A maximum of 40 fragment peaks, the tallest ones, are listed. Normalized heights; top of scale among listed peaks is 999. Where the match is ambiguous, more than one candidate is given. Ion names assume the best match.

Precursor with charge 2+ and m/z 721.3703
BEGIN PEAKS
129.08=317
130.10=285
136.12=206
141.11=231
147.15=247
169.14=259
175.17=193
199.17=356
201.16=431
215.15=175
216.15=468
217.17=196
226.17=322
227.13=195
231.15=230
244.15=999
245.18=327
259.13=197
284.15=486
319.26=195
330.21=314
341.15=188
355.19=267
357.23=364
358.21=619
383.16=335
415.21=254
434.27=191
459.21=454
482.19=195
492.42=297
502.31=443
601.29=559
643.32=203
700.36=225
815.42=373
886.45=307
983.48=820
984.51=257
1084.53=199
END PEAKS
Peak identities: 147.15 [y1] | 244.15 [y2] | 415.21 [y4] | 502.31 [y5] | 601.29 [y6] | 700.36 [y7] | 815.42 [y8] | 886.45 [y9] | 983.48 [y10] | 492.42 [y10++] | 259.13 [b2] | 459.21 [b4] | 129.08 [y1-H2O] | 226.17 [y2-H2O] | 231.15 [a2] | 330.21 [a3] | 341.15 [b3-NH3 or y3-NH3] | 358.21 [y3 or b3] | 1084.53 [y11 or b11] | 984.51 [y10 13C]
Peptide: [-17.0265]-QFVTPADVVSGNPK, 0.99
Monoisotopic mass: 1440.7249 Da
Intensity explained: 58%
Observed mass: 1440.726 Da

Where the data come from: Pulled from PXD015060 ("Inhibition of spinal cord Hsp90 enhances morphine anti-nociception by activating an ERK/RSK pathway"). Sampled organism(s): Mus musculus. The sample: material: spinal cord lysate; extract: SDS-PAGE gel slice, in-gel trypsin digest. Instrument | Orbitrap Fusion Lumos. Expect fragment mass errors of up to 0.5 m/z.